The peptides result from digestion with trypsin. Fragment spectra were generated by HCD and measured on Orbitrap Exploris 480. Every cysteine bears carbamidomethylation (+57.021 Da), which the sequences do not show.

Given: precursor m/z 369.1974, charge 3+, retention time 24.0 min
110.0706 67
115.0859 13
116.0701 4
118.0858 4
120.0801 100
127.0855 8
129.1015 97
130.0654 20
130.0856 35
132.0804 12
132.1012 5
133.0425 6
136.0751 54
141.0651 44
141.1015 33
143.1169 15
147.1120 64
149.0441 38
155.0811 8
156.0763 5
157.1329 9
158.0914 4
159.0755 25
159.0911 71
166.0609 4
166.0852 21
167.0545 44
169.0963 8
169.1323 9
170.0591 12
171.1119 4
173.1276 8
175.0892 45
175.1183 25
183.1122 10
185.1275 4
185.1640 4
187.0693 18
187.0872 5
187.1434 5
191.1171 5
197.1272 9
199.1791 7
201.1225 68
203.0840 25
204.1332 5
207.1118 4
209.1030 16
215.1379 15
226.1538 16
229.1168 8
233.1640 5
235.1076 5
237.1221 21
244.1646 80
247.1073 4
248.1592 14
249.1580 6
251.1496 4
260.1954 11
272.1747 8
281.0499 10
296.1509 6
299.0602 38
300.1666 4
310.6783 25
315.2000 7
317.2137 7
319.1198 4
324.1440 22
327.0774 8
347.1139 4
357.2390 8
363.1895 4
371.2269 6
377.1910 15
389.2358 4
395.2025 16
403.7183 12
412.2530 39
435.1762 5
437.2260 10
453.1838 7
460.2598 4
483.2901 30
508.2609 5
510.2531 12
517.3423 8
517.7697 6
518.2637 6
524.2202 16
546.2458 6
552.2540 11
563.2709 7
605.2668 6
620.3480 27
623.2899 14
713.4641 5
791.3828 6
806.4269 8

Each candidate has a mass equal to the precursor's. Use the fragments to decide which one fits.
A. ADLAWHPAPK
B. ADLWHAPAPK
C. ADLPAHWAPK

ADLWHAPAPK, choice B. How many b and y ions does each candidate match? 10 for A, 14 for B and 10 for C.

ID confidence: 0.99
Peak annotations:
immonium H	110.0706
y1-H2O	129.1015
y1-NH3	130.0856
y1	147.1120
a2	159.0755
immonium W	159.0911
b2	187.0693
y2-H2O	226.1538
y2	244.1646
y6^2	310.6783
y3	315.2000
prec-H2O^3	363.1895
int HAPA	377.1910
y7-NH3^2	395.2025
y7^2	403.7183
y4	412.2530
int LWH	437.2260
y8^2	460.2598
y5	483.2901
int LWHA	508.2609
y9^2	517.7697
int DLWH	552.2540
y6	620.3480
b5	623.2899
b7	791.3828
y7	806.4269